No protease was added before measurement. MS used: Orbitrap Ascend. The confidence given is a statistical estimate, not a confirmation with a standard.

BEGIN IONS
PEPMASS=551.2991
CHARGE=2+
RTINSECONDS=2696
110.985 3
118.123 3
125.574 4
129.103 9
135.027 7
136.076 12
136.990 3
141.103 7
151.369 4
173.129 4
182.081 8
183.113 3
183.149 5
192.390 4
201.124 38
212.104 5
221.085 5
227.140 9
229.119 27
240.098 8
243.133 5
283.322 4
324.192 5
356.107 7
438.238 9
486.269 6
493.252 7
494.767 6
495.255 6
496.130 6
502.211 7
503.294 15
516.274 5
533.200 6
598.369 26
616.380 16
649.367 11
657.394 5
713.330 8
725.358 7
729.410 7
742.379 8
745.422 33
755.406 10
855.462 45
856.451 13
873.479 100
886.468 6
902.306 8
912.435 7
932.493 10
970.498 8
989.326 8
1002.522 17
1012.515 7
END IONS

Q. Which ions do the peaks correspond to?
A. [(503.294, "y4"), (616.380, "y5"), (745.422, "y6"), (873.479, "y7"), (1002.522, "y8"), (229.119, "b2"), (755.406, "b6"), (970.498, "b8"), (243.133, "y2-NH3"), (486.269, "y4-NH3"), (598.369, "y5-H2O"), (855.462, "y7-H2O"), (856.451, "y7-NH3"), (493.252, "y8-NH3²⁺"), (201.124, "a2")]

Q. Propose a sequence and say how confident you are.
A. VEQELRSQI (confident, 99%)

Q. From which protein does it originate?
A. Macoilin (MACO1, Q8N5G2), residues 403 to 411.

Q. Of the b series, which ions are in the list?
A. b2, b6 and b8.

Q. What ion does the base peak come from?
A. The ion y7 accounts for m/z 873.479: the last 7 residues (QELRSQI), charge 1+.